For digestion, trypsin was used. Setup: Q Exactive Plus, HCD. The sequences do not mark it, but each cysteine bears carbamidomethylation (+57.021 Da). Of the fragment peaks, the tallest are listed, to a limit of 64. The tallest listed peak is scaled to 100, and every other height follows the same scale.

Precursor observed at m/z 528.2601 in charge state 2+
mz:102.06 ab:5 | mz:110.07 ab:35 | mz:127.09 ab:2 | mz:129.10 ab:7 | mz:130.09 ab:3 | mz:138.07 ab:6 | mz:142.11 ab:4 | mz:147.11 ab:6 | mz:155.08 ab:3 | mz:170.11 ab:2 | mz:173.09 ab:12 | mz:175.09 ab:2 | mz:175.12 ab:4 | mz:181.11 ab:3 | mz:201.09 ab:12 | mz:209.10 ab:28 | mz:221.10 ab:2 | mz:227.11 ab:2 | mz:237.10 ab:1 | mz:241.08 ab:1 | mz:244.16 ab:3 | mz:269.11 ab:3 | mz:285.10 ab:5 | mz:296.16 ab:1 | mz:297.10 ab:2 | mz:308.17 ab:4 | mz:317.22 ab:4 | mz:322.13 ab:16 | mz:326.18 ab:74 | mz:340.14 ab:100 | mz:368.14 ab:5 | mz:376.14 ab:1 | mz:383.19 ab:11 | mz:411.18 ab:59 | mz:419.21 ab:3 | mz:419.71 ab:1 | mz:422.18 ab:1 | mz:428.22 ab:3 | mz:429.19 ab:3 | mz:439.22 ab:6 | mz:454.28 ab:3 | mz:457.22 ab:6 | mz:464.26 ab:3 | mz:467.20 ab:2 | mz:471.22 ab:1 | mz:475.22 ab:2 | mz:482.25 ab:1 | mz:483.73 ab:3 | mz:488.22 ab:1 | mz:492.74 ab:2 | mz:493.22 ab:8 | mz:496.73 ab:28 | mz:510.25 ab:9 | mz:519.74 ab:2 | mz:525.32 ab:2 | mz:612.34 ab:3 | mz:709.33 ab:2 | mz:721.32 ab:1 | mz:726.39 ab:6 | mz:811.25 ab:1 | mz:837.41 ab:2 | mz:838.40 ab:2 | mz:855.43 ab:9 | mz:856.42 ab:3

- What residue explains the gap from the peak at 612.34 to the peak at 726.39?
  The step is 114.05; asparagine (N) has residue mass 114.04 and matches it.

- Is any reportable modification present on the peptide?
  No modification to report.

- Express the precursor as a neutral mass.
  Taking the proton mass 1.00728 off the m/z and then multiplying by 2 gives 1054.506 Da.

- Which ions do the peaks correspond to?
  imm H = 110.07, a2 = 173.09, b2 = 201.09, y8 = 855.43, y1-H2O = 129.10, y1 = 147.11, y7 = 726.39, imm E = 102.06, y3 = 317.22, internal HGL = 308.17, y8-H2O^2 = 419.21, y9-H2O^2 = 483.73, y6 = 612.34, y4 = 454.28, y8^2 = 428.22, y1-NH3 = 130.09, y8-NH3 = 838.40, y9^2 = 492.74, y5 = 525.32, y8-NH3^2 = 419.71

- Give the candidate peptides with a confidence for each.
  * AEENSAHGLK (confidence 99%)